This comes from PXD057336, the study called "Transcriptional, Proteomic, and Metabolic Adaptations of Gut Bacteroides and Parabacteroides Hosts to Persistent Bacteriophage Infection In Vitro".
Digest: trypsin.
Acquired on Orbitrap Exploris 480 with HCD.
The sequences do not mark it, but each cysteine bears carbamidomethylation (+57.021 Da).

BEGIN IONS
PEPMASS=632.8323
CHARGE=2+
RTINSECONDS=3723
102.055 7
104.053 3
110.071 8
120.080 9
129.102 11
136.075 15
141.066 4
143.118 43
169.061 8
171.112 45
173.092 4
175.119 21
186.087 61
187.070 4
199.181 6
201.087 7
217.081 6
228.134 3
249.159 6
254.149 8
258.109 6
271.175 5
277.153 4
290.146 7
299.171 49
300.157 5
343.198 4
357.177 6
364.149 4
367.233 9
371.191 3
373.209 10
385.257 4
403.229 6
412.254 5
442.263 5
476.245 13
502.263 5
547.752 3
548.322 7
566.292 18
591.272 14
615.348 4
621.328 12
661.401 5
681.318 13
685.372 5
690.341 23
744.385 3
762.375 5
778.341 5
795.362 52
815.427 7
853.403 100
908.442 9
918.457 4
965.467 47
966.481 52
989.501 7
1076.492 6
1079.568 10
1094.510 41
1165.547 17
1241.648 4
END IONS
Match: ANLIYVDATER, probability 99%
Modified residues: none
Molecular formula: C55H89N15O19
Monoisotopic mass: 1263.6459 Da
Mass error: +3.3 ppm
Explained intensity: 45%
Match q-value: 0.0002
Measured neutral mass: 1263.650 Da
Fragment ions:
102.055  immonium E
136.075  immonium Y
169.061  b2-NH3
173.092  internal-AT
175.119  y1
186.087  b2
187.070  internal-DA
228.134  internal-NL
249.159  internal-IY-CO
271.175  a3
277.153  internal-IY
299.171  b3
412.254  b4
476.245  y4
591.272  y5
690.341  y6
853.403  y7
966.481  y8
1079.568  y9
Probably mixed in: GIM[Oxidation]MAELPTER, charge 2, m/z 632.30; its peaks: b2 171.112, y4 502.263, y5 615.348, y6 744.385, y7 815.427